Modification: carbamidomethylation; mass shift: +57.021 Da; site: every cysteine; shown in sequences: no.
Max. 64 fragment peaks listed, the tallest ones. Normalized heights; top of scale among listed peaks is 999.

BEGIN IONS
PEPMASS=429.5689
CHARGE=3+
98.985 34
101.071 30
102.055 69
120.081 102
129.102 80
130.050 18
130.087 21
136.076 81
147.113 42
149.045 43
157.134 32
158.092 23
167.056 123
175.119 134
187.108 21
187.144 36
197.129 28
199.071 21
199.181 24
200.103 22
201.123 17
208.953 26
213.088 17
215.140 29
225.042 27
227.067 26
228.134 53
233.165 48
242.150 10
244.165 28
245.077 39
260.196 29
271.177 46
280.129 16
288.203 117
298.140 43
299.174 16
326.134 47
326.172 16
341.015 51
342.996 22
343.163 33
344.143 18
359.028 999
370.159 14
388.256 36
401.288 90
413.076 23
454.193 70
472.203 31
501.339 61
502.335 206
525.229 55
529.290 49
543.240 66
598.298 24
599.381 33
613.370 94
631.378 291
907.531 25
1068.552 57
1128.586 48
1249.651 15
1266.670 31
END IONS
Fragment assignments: 175.119 y1, 288.203 y2, 401.288 y3, 502.335 y4, 631.378 y5, 245.077 b2, 344.143 b3, 472.203 b4, 543.240 b5, 158.092 y1-NH3, 271.177 y2-NH3, 613.370 y5-H2O, 227.067 b2-H2O, 326.134 b3-H2O, 454.193 b4-H2O, 525.229 b5-H2O, 102.055 a1, 299.174 int VQA, 343.163 int DVQ, 101.071 imm Q
Likeliest peptide: EDVQAIETILR 99%
PTMs: none
Calculated mass: 1285.6878 Da
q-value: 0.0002
Source protein: Transport protein USO1 (SMACR_09359, A0A8S8ZFR5)
Location: 1291-1301
Organism: Sordaria macrospora
Observed mass: 1285.685 Da
Order taken from the database: E1-D2

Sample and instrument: The sample is from Sordaria macrospora. Digestion: trypsin. Spectra from Q Exactive HF. Processing: isotope clusters collapsed and converted to charge 1; other peaks left as measured.